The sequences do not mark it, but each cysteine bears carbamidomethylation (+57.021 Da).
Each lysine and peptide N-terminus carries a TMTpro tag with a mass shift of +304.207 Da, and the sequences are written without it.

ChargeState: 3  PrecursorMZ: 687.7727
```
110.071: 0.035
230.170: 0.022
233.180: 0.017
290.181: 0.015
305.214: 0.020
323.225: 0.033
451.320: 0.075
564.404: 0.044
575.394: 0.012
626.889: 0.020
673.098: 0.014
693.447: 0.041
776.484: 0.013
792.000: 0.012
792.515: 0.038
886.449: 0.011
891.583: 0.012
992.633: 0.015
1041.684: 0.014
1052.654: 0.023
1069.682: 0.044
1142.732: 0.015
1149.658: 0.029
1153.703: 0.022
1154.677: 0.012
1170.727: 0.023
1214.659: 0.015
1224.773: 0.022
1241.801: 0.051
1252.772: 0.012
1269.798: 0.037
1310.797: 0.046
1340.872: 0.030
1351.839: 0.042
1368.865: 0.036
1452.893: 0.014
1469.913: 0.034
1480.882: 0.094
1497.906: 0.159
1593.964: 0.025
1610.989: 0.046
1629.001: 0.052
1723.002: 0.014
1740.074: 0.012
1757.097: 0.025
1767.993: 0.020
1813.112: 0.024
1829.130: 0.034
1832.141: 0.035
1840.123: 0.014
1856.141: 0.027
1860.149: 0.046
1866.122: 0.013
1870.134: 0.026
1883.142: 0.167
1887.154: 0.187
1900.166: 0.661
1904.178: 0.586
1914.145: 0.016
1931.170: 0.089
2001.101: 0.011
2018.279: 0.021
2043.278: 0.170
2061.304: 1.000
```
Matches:
  RRPILETVVEIK | very high
Modified residues: only the fixed ones
Chemical formula: C81[13C]14H167N21[15N]4O24
Monoisotopic mass: 2060.2967 Da
Intensity explained: 44%
Cleavages seen: 6 of 11
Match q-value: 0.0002
Taxon: Rattus norvegicus
Residues whose order the peaks leave open: R1-E6
Annotation:
2061.304: precursor
1497.906: b10
1480.882: b10-NH3
451.320: y1
1241.801: a8
1610.989: b11
564.404: y2
1069.682: b6
1351.839: b9-NH3
693.447: y3
792.515: y4
1269.798: b8
1368.865: b9
1469.913: a10
1340.872: a9
1593.964: b11-NH3
1170.727: b7
1052.654: b6-NH3
1153.703: b7-NH3
626.889: b8-NH3++
305.214: cleaved tag
992.633: y6
1142.732: a7
1041.684: a6
891.583: y5
792.000: y11-H2O++
1252.772: b8-NH3

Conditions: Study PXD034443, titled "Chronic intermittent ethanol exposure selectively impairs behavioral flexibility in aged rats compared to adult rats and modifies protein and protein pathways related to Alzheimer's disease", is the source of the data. Species of origin: Rattus norvegicus. Sample details: material: hippocampus; time: aged (70 weeks old at start); tmt mix: ethanol gavage and water gavage rats; fraction: 12. Proteins were proteolysed with trypsin. Which instrument? Q Exactive HF.